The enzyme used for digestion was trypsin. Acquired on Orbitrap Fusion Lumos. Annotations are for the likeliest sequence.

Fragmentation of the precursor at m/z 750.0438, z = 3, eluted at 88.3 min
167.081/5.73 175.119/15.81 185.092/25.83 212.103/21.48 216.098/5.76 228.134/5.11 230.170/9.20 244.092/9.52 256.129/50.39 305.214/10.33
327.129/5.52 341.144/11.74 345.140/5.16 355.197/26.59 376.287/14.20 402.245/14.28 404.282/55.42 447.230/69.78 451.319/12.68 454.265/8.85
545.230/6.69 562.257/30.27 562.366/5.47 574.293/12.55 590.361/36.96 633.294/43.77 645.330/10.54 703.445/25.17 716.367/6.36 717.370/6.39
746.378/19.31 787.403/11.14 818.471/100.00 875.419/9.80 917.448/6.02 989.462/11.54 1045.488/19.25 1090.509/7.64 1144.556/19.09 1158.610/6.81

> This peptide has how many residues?
Residues: 17.

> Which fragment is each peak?
175.119 (y1 +R) | 447.230 (y4 +ANS) | 562.257 (y5 +N[Deamidated]) | 633.294 (y6 +A) | 746.378 (y7 +I) | 875.419 (y8 +E) | 989.462 (y9 +N) | 1090.509 (y10 +T) | 404.282 (b1 +[TMTpro]-V) | 590.361 (b2 +W) | 703.445 (b3 +L) | 818.471 (b4 +D) | 1158.610 (b7 +PNE) | 545.230 (y5-NH3) | 376.287 (a1) | 562.366 (a2) | 212.103 (internal PN) | 216.098 (internal TN) | 244.092 (internal NE) | 327.129 (internal DPN) | 341.144 (internal PNE) | 345.140 (internal NET) | 305.214 (intact tag)

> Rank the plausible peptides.
[TMTpro]-VWLDPNETNEIAN[Deamidated]ANSR
Estimated probability: 0.98
Next best: nothing close

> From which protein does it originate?
Large ribosomal subunit protein eL19 (Rpl19, P84099), residues 22 to 38.

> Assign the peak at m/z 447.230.
The ion y4 gives the peak at m/z 447.230; it corresponds to the last 4 residues (ANSR), charge 1+.